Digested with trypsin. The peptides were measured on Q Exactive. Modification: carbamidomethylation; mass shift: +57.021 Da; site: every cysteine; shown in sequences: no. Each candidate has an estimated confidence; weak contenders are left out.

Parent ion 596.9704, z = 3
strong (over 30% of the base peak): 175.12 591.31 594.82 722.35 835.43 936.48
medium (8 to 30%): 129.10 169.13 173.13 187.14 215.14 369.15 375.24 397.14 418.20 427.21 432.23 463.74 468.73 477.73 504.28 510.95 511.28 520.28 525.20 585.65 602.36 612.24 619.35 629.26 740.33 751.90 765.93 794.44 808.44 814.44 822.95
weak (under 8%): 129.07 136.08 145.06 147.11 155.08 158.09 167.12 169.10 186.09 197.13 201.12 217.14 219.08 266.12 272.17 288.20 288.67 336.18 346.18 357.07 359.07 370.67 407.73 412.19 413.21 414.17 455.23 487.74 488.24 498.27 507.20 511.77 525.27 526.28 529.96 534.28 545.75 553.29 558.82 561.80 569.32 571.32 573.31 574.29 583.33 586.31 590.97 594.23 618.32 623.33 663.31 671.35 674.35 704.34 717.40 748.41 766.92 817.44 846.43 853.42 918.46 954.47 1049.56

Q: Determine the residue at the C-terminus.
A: R, that is, arginine.

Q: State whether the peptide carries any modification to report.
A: No modification to report.

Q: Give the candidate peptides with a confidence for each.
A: SGDHQSKLTLMSESLR
Conf.: 99%

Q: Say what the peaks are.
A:
b2 145.06
y1-NH3 158.09
internal SL-CO 173.13
y1 175.12
internal LT-CO 187.14
internal LT-H2O 197.13
internal SL 201.12
internal LT 215.14
internal MS 219.08
internal HQ 266.12
y2 288.20
internal TLM 346.18
a4 369.15
b7²⁺ 370.67
y3 375.24
b4 397.14
b8-H2O²⁺ 418.20
b8²⁺ 427.21
b9-H2O²⁺ 468.73
b9²⁺ 477.73
y4 504.28
b5-H2O 507.20
b5 525.20
b10-H2O²⁺ 525.27
b10²⁺ 534.28
y5-H2O 573.31
y5-NH3 574.29
p-H2O³⁺ 590.97
y5 591.31
b6-H2O 594.23
b6 612.24
y6-H2O 704.34
y6 722.35
b7 740.33
y7 835.43
b8 853.42
y8-H2O 918.46
y8 936.48
b9 954.47
y9 1049.56

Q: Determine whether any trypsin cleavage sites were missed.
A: Yes; the enzyme missed 1, after K7.

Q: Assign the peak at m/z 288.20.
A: The annotation at m/z 288.20 is y2, which stands for the last 2 residues (LR), charge 1+.